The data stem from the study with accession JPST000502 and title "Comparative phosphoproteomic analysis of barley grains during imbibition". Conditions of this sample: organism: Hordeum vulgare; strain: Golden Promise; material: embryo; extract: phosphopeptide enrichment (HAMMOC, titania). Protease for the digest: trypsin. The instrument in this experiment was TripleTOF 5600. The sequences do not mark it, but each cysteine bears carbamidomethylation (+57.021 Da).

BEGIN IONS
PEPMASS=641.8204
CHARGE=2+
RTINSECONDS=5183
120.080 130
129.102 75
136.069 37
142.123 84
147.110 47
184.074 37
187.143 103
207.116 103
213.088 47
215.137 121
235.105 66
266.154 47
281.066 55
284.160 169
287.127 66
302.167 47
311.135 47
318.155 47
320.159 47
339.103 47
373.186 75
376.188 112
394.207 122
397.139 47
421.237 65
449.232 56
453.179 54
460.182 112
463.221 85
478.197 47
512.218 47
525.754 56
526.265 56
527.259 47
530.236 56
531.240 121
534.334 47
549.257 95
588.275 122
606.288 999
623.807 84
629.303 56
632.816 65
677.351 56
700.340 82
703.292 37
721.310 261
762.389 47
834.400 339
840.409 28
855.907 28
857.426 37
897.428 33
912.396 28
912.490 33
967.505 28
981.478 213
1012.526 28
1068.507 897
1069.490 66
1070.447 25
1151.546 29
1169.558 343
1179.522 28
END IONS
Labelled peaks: imm. F at 120.080 | y1-18 at 129.102 | y1 at 147.110 | a2 at 187.143 | int DP at 213.088 | b2 at 215.137 | int SF at 235.105 | b3-18 at 284.160 | b3 at 302.167 | y2-17 at 320.159 | int FLD at 376.188 | y3 at 394.207 | b4 at 449.232 | int PDGW(kyn) at 460.182 | int SFLD at 463.221 | y9-18^2 at 525.754 | y5-18 at 588.275 | y5 at 606.288 | p-18^2 at 632.816 | b6 at 677.351 | y6-18 at 703.292 | y6 at 721.310 | y7 at 834.400 | y8 at 981.478 | y9 at 1068.507 | y10-18 at 1151.546 | y10 at 1169.558
Top candidate: ITSFLDPDGW(kyn)K (confidence 90%)
Modified residues: oxidation to kynurenine on W10; Chemical formula: C59H87N13O19; Error: +1.7 ppm; Explained intensity: 71%; Cleavages seen: 8 of 10; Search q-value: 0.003; Order not shown by the fragments: P7-D8, G9-W10